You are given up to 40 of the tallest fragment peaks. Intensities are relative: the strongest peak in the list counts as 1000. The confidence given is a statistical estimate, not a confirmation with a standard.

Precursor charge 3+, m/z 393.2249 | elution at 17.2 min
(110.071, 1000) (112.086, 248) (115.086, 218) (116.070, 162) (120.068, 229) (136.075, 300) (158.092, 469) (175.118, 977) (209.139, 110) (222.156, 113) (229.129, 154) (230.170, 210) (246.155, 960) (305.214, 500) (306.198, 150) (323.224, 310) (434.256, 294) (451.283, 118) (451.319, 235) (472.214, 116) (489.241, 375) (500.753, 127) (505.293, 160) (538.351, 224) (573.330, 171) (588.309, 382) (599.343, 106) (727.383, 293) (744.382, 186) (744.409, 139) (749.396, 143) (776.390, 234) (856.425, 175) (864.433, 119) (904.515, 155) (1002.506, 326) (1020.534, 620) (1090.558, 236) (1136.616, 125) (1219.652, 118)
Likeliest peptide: (+304.21)-ERVNEAR [99%]
Molecular formula: C42[13C]7H85N15[15N]2O16
Theoretical neutral mass: 1176.6536 Da
Cleavages seen: 5 of 6
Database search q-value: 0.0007
Precursor neutral mass: 1176.653 Da
Order not shown by the fragments: N4-E5
Assigned peaks: 175.118 y(1); 246.155 y(2); 305.214 intact tag; 158.092 y(1)-NH3; 588.309 y(5); 489.241 y(4); 434.256 b(1); 727.383 y(6)-NH3; 112.086 immonium R-NH3; 573.330 b(2)-NH3; 229.129 y(2)-NH3; 744.409 y(6); 472.214 y(4)-NH3

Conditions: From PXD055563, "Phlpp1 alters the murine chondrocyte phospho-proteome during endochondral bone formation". This one is from Mus musculus. Recorded for this sample: material: chondrocytes; extract: total protein (unenriched); fraction: 11. Digestion was done with trypsin. The experiment used Orbitrap Fusion Lumos as its mass spectrometer.